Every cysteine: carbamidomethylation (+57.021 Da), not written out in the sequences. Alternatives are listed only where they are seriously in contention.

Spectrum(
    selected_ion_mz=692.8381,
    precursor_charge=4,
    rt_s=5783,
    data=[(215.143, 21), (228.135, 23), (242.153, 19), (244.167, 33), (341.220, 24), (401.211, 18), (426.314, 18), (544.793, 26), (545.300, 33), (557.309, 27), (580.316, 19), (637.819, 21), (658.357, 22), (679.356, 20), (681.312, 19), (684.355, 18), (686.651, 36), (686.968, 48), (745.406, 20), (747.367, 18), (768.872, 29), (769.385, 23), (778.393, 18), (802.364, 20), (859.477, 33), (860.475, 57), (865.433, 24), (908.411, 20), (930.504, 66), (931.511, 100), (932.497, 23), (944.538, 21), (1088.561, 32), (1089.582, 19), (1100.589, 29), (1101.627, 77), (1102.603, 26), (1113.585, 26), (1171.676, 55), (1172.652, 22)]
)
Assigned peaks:
mz,ion
401.211,y3
544.793,y9^2+
545.300,y9^2+ isotope
580.316,y10^2+
637.819,y11^2+
658.357,y5
768.872,y13^2+
1088.561,y9
Peptide: AVSIIECDMNVDFDAPLGYKEPER (confidence 90%)
Chemical formula: C120H186N30O41S2; Precursor mass error: +14.4 ppm; Share of listed intensity explained: 17%; Bonds covered: 6 of 23; Neutral mass: 2767.323 Da

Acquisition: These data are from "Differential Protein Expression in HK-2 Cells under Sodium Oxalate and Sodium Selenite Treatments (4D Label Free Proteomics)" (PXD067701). The analysed material came from Homo sapiens. The sample: strain: HK-2; material: cells. Protein cleavage by trypsin. Fragmentation was carried out by HCD, with Q Exactive as the instrument.